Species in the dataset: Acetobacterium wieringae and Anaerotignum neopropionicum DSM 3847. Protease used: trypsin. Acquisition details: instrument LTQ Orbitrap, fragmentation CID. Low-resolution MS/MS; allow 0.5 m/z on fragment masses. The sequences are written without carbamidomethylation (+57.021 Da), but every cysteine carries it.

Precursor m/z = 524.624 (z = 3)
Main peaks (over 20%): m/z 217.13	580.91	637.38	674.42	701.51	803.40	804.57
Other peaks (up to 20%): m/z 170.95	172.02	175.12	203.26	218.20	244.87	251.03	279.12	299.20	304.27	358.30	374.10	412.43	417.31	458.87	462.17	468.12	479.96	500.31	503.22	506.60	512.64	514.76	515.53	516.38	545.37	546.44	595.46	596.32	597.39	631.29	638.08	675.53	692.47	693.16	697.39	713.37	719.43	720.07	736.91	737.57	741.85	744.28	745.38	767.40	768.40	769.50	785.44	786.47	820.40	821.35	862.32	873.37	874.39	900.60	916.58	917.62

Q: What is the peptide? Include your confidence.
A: VAQIAMGADKNQVVK 0.99

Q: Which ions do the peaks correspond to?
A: y9^2 (479.96), y10^2 (545.37), y11^2 (580.91), y12^2 (637.38), y13^2 (701.51), y13^3 (468.12), y14^2 (736.91), b3 (299.20), b4 (412.43), b14^2 (713.37), y6-H2O (697.39), y13-H2O^3 (462.17)

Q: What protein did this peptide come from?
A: Pyruvate:ferredoxin oxidoreductase (nifJ_3, A0A136WEC6, Anaerotignum neopropionicum), residues 1043 to 1057.

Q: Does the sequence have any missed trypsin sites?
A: 1, located after K10.

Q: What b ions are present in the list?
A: b3, b4 and b14.